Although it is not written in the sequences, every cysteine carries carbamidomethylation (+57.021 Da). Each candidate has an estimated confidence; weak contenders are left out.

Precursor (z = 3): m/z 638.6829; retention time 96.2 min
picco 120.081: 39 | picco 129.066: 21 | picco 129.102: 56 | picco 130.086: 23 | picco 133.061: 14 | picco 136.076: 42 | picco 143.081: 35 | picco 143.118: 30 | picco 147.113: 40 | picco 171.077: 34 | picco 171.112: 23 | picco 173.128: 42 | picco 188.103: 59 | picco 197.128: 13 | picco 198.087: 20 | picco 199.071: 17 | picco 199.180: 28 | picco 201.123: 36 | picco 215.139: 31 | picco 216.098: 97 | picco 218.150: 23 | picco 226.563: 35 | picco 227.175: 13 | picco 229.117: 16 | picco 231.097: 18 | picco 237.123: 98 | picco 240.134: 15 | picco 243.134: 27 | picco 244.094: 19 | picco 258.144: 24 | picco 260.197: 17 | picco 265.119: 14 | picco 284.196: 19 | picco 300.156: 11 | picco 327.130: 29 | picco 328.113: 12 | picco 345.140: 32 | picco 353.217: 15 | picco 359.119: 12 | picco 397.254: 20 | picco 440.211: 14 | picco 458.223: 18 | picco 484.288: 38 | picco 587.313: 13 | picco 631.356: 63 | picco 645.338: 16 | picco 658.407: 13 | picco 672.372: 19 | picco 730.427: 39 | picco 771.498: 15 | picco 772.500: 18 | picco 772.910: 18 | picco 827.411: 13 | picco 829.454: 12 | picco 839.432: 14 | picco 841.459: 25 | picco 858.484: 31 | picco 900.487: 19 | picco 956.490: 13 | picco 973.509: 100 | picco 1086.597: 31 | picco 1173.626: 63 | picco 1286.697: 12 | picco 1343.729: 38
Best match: NTELIGLSIDQVFSHIK
How sure: firm
Other candidates: -
Molecular formula: C86H140N22O27
Cleavages seen: 14 of 16
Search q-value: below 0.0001
From protein: Peroxiredoxin (Ferpe_1805, H9UEB5)
Protein positions: 64-80
Taxon: Fervidobacterium pennivorans
Measured neutral mass: 1913.027 Da
Termini: one end was not made by the enzyme
Residues whose order the peaks leave open: N1-T2, G6-L7
Peaks accounted for: imm. F (120.081) | y1-H2O (129.102) | y1-NH3 (130.086) | int(IG-CO) (143.118) | y1 (147.113) | int(IG) (171.112) | int(LS-CO) (173.128) | a2 (188.103) | b2-H2O (198.087) | b2-NH3 (199.071) | int(LI-CO) (199.180) | int(LS) (201.123) | int(EL-CO) (215.139) | b2 (216.098) | int(LI) (227.175) | int(ID) (229.117) | int(TE) (231.097) | int(GLS-H2O) (240.134) | int(EL) (243.134) | int(DQ) (244.094) | int(GLS) (258.144) | y2 (260.197) | int(LIG) (284.196) | b3-H2O (327.130) | b3-NH3 (328.113) | b3 (345.140) | y3 (397.254) | b4-H2O (440.211) | b4 (458.223) | y4 (484.288) | y10^2 (587.313) | y5 (631.356) | y12^2 (672.372) | y6 (730.427) | y7-NH3 (841.459) | y7 (858.484) | y8-NH3 (956.490) | y8 (973.509) | y9 (1086.597) | y10 (1173.626) | y12 (1343.729)

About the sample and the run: Taxonomy: Fervidobacterium pennivorans DSM 9078. Conditions of this sample: strain: DSM 9078; genome: CP003260. Digest: trypsin. Instrument | Orbitrap Exploris 480.